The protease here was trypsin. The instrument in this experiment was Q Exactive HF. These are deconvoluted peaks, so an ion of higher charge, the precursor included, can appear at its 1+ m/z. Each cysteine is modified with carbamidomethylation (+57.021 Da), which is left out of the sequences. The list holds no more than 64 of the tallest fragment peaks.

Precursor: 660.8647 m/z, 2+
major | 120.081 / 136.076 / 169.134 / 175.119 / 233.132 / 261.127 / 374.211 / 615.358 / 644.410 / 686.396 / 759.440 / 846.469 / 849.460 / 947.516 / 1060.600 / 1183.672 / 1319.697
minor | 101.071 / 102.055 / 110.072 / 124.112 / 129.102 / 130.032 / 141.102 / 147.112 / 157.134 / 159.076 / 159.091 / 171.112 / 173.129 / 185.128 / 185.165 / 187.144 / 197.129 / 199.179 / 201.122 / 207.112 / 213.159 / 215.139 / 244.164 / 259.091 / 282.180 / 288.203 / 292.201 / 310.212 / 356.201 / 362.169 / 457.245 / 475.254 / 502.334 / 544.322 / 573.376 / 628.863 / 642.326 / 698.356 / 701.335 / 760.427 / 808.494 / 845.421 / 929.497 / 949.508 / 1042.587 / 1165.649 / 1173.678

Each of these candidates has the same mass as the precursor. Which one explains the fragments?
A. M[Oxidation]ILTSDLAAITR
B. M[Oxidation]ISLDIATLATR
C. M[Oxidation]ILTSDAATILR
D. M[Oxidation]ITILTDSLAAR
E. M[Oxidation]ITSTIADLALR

C. Matched b and y ion counts: 10 for A, 4 for B, 13 for C, 7 for D and 6 for E.

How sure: almost certain, 99%
Fragment matches: 175.119 [y1], 187.144 [int LT-CO], 197.129 [b2-CH4SO], 215.139 [int LT], 233.132 [a2], 261.127 [b2], 288.203 [y2], 310.212 [b3-CH4SO], 356.201 [b3-H2O], 374.211 [b3], 457.245 [b4-H2O], 475.254 [b4], 502.334 [y4], 573.376 [y5], 628.863 [precursor-CH4SO(2+)], 644.410 [y6], 759.440 [y7], 846.469 [y8], 929.497 [y9-H2O], 947.516 [y9], 1042.587 [y10-H2O], 1060.600 [y10], 1173.678 [y11]